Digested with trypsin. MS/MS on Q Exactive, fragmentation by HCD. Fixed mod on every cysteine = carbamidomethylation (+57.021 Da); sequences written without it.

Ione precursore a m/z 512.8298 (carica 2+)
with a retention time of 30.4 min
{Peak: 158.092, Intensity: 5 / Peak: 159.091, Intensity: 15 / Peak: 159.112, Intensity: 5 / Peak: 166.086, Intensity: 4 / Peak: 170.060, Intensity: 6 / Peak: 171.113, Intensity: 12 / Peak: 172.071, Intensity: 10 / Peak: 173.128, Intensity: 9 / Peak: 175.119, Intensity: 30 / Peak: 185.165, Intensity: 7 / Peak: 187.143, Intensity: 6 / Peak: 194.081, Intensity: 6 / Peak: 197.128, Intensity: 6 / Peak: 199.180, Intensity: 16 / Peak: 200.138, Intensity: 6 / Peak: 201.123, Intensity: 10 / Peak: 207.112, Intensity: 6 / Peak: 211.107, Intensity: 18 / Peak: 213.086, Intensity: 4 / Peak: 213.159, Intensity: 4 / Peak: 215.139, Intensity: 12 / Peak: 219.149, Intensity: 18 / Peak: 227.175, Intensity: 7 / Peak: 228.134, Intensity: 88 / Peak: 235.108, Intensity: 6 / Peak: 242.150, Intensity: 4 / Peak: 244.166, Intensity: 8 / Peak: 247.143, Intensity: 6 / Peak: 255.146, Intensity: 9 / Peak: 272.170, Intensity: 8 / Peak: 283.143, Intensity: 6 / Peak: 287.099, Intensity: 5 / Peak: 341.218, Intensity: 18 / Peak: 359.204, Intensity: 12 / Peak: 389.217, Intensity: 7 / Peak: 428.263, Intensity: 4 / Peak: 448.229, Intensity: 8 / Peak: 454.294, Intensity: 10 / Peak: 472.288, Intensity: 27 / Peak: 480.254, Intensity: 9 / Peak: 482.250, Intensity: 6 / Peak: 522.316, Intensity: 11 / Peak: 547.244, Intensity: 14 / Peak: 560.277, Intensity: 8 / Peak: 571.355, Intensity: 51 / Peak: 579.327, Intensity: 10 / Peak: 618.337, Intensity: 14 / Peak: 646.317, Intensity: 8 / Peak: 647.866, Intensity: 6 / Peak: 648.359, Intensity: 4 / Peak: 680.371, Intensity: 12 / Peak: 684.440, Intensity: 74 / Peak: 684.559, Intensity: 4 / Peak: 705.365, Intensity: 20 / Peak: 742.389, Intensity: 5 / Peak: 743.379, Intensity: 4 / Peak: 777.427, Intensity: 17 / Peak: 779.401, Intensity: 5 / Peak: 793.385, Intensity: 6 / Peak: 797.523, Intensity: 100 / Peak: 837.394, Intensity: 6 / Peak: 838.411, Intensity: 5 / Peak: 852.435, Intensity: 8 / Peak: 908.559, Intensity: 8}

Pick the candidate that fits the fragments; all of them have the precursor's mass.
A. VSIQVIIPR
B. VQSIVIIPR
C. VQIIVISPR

C. The b and y ion matches total 2 for A, 4 for B and 9 for C.

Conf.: 0.99
Assignments: 158.09 y1-17 | 173.13 int(IS-28) | 175.12 y1 | 185.17 int(IV-28) | 199.18 int(II-28) | 200.14 a2 | 201.12 int(IS) | 211.11 b2-17 | 213.16 int(IV) | 227.18 int(II) | 228.13 b2 | 242.15 int(QI) | 255.15 y2-17 | 272.17 y2 | 341.22 b3 | 359.20 y3 | 472.29 y4 | 571.36 y5 | 684.44 y6 | 797.52 y7 | 908.56 y8-17